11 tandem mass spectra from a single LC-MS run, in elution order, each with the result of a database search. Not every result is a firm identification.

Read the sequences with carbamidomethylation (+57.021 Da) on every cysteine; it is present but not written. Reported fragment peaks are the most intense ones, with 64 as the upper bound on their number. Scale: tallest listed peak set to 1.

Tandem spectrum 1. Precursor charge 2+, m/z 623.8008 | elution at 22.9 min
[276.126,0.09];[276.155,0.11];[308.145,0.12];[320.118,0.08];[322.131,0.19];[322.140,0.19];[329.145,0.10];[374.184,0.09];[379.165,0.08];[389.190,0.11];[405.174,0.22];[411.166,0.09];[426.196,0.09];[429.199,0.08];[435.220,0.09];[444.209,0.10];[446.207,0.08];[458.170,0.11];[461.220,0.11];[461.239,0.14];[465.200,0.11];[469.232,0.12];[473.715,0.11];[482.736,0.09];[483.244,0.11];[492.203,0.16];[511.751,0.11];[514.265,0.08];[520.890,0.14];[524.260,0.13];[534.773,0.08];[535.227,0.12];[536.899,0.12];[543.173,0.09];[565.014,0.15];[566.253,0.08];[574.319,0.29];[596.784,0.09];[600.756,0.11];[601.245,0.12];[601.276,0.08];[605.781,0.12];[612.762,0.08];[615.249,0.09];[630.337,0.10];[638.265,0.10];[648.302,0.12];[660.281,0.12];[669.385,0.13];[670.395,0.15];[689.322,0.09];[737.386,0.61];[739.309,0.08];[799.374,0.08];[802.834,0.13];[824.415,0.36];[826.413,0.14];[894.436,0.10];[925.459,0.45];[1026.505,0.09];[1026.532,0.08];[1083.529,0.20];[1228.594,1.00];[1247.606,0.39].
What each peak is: y2 = 276.155, y4 = 461.239, y5 = 574.319, y6 = 737.386, y7 = 824.415, y8 = 925.459, y9 = 1026.505, y10 = 1083.529, b3 = 322.140, y4-NH3 = 444.209, b4-H2O = 405.174, b5-H2O = 492.203, int SYIA = 435.220
Possible peptides:
#1 YGTTSYIANQ[+0.9840]K (highly likely, 95%)
Mass error: -0.5 ppm
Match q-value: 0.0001

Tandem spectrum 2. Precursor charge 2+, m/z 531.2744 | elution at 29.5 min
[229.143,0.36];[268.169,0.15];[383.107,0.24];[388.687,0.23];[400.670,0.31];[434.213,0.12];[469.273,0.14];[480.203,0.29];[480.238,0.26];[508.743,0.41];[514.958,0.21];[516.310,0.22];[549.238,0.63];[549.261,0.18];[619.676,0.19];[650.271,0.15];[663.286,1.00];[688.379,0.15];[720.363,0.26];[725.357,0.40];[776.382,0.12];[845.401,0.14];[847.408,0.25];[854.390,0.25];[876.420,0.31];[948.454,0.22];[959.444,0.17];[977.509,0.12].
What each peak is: y4 = 434.213, y5 = 549.238, y6 = 663.286, y7 = 776.382, y7^2 = 388.687, y8 = 847.408, y9 = 948.454, b3-H2O = 268.169
Possible peptides:
#1 LTALNN[+0.9840]GMAR (almost certain, 98%)
Mass error: +0.7 ppm
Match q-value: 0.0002

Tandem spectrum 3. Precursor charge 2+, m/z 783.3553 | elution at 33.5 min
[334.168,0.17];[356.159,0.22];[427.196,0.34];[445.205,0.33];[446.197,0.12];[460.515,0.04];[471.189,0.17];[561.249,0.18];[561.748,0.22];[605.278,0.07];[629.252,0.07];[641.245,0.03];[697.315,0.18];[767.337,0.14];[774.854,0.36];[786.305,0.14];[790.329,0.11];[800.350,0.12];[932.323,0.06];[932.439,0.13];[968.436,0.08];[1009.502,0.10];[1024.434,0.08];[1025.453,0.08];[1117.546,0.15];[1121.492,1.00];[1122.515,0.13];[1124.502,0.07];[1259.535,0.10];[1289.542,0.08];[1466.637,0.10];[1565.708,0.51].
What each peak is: y5 = 767.337, y8 = 1024.434, y9 = 1121.492, y9^2 = 561.249, y12^2 = 697.315, b5 = 445.205, y11-NH3 = 1289.542, b5-H2O = 427.196, b12-NH3 = 1259.535, precursor-NH3^2 = 774.854, y9^2 M+1 = 561.748
Possible peptides:
#1 TASGQPGAEYWQN[+0.9840]R (about even, 45%)
#2 TASGQPGAEYWQ[+0.9840]NR (less likely, 30%)
These differ only in where the modification sits.

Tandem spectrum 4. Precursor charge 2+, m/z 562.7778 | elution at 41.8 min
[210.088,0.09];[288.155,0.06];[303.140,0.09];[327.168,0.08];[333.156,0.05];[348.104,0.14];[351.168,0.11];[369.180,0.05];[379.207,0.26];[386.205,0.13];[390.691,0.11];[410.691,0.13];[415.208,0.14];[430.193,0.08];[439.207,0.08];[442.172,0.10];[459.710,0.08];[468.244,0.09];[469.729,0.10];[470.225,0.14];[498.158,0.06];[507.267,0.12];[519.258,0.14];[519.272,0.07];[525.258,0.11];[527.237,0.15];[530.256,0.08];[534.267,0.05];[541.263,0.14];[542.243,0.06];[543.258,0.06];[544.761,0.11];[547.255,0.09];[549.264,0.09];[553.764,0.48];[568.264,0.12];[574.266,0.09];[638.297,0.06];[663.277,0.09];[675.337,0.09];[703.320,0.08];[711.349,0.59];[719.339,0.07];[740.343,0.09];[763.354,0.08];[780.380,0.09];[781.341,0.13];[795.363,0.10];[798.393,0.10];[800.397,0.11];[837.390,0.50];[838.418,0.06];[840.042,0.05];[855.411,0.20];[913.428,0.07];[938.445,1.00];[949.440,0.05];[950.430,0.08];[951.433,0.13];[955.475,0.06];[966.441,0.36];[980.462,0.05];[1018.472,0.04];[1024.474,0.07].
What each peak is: y3 = 379.207, y4 = 507.267, y6 = 711.349, y7 = 780.380, y7^2 = 390.691, y8 = 837.390, y9 = 938.445, y9^2 = 469.729, y10^2 = 519.258, b3 = 288.155, b10 = 950.430, y5-NH3 = 547.255, y7-NH3 = 763.354, y8-NH3^2 = 410.691, b4-H2O = 327.168, b6-H2O = 543.258, precursor-H2O^2 = 553.764, int FGQ = 333.156
Possible peptides:
#1 SVTGS[-18.0106]FGQGFR (highly likely, 85%)
Mass error: -0.0 ppm
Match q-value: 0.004
Source protein: Outer membrane protein beta-barrel domain-containing protein (BKM63_07515, A0A1J7CAI1)

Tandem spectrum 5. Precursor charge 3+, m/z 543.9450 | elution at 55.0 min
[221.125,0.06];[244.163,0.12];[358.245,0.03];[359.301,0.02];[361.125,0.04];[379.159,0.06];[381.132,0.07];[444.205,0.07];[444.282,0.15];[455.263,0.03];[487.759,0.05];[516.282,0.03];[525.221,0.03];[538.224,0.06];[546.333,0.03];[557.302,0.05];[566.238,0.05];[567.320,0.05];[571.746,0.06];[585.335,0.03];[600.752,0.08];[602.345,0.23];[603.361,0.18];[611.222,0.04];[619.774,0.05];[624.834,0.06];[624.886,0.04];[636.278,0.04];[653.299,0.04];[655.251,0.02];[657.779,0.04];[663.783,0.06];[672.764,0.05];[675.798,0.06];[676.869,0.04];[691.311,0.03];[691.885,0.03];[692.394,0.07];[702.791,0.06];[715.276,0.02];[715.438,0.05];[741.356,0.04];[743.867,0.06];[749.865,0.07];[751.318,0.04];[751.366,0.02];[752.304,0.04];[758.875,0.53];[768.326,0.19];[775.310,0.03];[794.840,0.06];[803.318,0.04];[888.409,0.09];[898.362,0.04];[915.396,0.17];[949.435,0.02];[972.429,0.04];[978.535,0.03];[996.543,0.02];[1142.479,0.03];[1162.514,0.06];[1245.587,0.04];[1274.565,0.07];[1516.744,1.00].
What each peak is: y2 = 244.163, y4 = 444.282, y6 = 602.345, y7 = 715.438, y10^2 = 567.320, y11^2 = 624.834, y14 = 1516.744, y14^2 = 758.875, b6 = 653.299, b7 = 768.326, b8 = 915.396, y14-H2O^2 = 749.865, b6-NH3 = 636.278, b8-NH3 = 898.362
Possible peptides:
#1 ID[-18.0106]GNDRDFLGTSLPK (more likely than not, 80%)
#2 IDGND[-18.0106]RDFLGTSLPK (less likely, 5%)
These differ only in where the modification sits.
Source protein: TonB-linked outer membrane protein, SusC/RagA family (SAMN05444388_101374, A0A1M5GE35)

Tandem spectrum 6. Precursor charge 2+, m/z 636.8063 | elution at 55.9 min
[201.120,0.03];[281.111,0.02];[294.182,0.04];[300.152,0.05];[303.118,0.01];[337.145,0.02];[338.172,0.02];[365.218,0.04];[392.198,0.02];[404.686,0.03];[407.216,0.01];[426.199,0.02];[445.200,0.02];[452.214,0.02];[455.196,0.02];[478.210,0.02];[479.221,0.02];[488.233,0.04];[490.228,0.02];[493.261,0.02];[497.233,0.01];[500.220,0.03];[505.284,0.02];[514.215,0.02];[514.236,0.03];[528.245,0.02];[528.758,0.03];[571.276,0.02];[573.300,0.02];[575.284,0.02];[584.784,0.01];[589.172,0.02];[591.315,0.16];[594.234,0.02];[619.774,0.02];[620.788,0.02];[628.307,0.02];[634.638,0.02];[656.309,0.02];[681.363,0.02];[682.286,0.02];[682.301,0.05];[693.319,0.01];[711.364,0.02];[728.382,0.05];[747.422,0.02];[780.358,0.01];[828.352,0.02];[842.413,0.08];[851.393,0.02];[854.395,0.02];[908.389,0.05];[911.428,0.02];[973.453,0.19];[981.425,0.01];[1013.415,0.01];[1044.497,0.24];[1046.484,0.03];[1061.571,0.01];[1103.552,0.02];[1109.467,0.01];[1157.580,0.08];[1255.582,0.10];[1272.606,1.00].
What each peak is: y2 = 294.182, y3 = 365.218, y5 = 591.315, y6 = 728.382, y7 = 842.413, y8 = 973.453, y9 = 1044.497, y10 = 1157.580, b3 = 300.152, b6 = 682.301, b8 = 908.389, b9^2 = 490.228, y5-H2O = 573.300, y9-NH3^2 = 514.236, b10-NH3 = 1109.467, a2 = 201.120, precursor = 1272.606
Possible peptides:
#1 DLAMNHPEAFK (almost certain, 99%)
Mass error: +0.9 ppm
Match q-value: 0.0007
Source protein: Large ribosomal subunit protein bL20 (rplT, A5FP04)

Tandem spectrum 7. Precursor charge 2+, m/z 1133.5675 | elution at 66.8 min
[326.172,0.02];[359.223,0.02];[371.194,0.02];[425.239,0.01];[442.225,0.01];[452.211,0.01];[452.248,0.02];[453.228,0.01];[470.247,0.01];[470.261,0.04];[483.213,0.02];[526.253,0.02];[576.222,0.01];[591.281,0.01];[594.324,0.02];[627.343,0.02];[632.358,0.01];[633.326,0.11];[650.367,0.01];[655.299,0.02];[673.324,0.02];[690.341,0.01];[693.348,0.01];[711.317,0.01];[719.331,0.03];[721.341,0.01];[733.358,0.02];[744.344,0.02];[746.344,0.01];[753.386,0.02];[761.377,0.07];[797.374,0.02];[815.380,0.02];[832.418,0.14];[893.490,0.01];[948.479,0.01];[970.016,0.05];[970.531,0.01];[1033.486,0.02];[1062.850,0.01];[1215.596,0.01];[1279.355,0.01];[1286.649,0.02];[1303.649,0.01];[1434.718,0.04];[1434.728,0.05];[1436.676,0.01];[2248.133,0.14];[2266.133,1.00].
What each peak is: y5 = 594.324, y8 = 893.490, y14 = 1434.718, y15^2 = 753.386, y19^2 = 948.479, b3 = 371.194, b4 = 470.261, b5 = 633.326, b6 = 690.341, b7 = 761.377, b8 = 832.418, b12 = 1215.596, b13 = 1286.649, b4-H2O = 452.248, b4-NH3 = 453.228, b6-NH3 = 673.324, b7-NH3 = 744.344, b8-NH3 = 815.380, precursor = 2266.133
Possible peptides:
#1 QLEVYGAAPASQASIDAYVNAK (highly likely, 90%)
Mass error: -3.2 ppm
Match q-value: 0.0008
Source protein: Starch-binding associating with outer membrane (SAMN05444388_10230, A0A1M5IBU1)

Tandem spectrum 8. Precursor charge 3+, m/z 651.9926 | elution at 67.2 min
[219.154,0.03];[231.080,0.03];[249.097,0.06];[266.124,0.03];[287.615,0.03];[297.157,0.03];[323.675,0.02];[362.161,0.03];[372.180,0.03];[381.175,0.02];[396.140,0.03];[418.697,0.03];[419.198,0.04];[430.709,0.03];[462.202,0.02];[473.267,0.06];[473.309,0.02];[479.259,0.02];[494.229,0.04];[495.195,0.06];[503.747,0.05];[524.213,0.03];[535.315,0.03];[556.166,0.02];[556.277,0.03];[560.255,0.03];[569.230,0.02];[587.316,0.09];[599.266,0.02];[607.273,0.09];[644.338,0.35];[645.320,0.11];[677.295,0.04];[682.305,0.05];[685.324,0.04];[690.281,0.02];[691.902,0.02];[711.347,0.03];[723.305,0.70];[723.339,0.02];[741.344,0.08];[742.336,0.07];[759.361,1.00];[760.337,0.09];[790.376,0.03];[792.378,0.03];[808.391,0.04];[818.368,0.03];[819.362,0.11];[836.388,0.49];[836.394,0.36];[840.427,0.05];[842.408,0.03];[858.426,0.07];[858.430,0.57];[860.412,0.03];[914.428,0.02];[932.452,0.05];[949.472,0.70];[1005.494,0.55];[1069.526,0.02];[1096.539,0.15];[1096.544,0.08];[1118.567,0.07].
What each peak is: y5 = 473.267, y6 = 587.316, y7 = 644.338, y8 = 759.361, y9 = 858.430, y10 = 1005.494, y11 = 1118.567, b2 = 266.124, b4 = 495.195, b6 = 723.305, b6^2 = 362.161, b7 = 836.388, b7^2 = 418.697, b8 = 949.472, b9 = 1096.544, b13^2 = 741.344, y8-NH3 = 742.336, y9-H2O = 840.427, b2-NH3 = 249.097, b7-H2O = 818.368, b7-NH3 = 819.362, b8-NH3 = 932.452, b16-NH3^2 = 860.412, a7 = 808.391, int LLFV = 473.309
Possible peptides:
#1 HQDNLDLLFVDGNTAT[-18.0106]AK (about even, 45%)
#2 HQDNLDLLFVDGNT[-18.0106]ATAK (about even, 40%)
These differ only in where the modification sits.
Source protein: Dipeptidyl-peptidase-4 (SAMN05444388_101522, A0A1M5GQZ5)

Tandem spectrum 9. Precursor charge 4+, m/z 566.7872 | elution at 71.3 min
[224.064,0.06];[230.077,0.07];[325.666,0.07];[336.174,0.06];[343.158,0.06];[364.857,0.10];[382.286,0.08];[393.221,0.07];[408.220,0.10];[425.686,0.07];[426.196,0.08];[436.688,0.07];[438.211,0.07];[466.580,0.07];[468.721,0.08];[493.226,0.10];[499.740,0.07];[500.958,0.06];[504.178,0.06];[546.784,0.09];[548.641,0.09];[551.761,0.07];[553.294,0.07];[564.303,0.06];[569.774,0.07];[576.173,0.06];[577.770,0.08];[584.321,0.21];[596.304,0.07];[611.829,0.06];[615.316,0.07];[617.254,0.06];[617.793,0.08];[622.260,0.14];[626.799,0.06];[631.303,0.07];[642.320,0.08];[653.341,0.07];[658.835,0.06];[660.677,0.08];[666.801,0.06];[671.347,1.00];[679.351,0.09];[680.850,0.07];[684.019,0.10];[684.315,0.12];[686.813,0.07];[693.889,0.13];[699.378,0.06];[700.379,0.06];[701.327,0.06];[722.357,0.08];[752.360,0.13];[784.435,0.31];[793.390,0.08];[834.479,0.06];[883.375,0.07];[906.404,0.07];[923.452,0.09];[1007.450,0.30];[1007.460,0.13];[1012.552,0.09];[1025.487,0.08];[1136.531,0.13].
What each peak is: y5 = 584.321, y6 = 671.347, y6^2 = 336.174, y7 = 784.435, y9 = 1012.552, y13^2 = 699.378, y13^3 = 466.580, b7 = 752.360, b11^2 = 569.774, b12^2 = 626.799, b13^2 = 684.315, y6-H2O = 653.341, y11-NH3^2 = 611.829, b6-NH3 = 622.260, b8-NH3^2 = 425.686, b9-H2O = 906.404, b10-H2O = 1007.450, b12-H2O^2 = 617.793, int ND = 230.077, int NVSH = 438.211
Possible peptides:
#1 TNATHNLDGTLNDLLSNVSHK (highly likely, 90%)
Mass error: +0.2 ppm
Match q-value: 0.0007
Source protein: Gas vesicle protein (Fjoh_1010, A5FL77)

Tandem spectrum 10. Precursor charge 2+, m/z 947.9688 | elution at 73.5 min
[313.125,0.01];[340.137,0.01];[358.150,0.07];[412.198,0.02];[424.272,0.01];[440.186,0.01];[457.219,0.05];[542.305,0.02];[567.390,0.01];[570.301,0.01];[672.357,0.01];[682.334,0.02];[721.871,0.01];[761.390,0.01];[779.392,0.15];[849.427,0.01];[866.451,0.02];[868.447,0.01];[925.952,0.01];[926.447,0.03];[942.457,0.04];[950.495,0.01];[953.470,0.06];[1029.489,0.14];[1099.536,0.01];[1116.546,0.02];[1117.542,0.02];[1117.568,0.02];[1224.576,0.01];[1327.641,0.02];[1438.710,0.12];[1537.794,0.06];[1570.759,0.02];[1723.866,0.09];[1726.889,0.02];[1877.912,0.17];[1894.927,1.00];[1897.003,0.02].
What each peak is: y6 = 682.334, y7 = 779.392, y8 = 942.457, y9 = 1029.489, y13 = 1438.710, y14 = 1537.794, y15 = 1723.866, b3 = 358.150, b4 = 457.219, b5 = 570.301, b8 = 866.451, b10 = 1116.546, y11-H2O = 1224.576, b3-H2O = 340.137, b8-NH3 = 849.427, a5 = 542.305, precursor = 1894.927, b10 M+1 = 1117.542
Possible peptides:
#1 GNWVLT[-18.0106]NVSYPGSDYIK (more likely than not, 75%)

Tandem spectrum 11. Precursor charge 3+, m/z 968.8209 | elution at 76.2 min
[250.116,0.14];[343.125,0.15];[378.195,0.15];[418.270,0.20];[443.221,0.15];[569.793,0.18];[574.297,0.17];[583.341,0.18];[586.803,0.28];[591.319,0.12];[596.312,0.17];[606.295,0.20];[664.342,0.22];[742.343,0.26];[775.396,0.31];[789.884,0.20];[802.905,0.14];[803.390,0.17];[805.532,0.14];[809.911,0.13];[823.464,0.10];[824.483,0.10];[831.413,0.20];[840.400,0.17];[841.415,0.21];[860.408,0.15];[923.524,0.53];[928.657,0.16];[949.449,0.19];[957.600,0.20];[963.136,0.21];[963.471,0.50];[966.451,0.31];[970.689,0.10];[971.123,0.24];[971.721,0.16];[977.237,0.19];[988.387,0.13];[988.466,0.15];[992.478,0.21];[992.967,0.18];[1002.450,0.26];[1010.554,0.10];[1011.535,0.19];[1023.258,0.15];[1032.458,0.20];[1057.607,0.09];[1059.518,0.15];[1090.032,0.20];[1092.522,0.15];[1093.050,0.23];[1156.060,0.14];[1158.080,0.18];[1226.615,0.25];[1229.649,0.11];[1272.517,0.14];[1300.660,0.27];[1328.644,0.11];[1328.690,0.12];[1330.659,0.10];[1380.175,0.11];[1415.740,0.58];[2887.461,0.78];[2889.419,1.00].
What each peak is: y4 = 418.270, y8 = 923.524, y9 = 1010.554, y11 = 1226.615, y12^2 = 664.342, y14^2 = 802.905, b5 = 591.319, b9 = 1059.518, b10^2 = 586.803, b11 = 1300.660, y19-NH3^2 = 1092.522, b5-NH3 = 574.297, b14-NH3^2 = 831.413, b19-NH3^2 = 1090.032, precursor-NH3^3 = 963.136, precursor-NH3^3 M+1 = 963.471
Possible peptides:
#1 YLTNVLMHSLQNYTN[+0.9840]TSTIQYGLTK (less likely, 10%)
#2 YLTNVIMHSLQNYTN[+0.9840]TSTIQYGLTK (less likely, 10%)
#3 YLTNVLMHSLQNYTNTSTIQ[+0.9840]YGLTK (less likely, 5%)

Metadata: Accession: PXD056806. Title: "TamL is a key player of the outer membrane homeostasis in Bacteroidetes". Sample source (organism): Flavobacterium johnsoniae. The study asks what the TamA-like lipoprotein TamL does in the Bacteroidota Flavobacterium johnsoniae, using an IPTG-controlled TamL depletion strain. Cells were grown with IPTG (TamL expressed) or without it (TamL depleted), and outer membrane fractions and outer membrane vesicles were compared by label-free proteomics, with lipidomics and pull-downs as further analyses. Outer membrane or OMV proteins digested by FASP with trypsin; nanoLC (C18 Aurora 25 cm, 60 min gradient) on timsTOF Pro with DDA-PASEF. The sample: medium: CYE medium. Enzyme used for proteolysis: trypsin. Spectra from timsTOF Pro.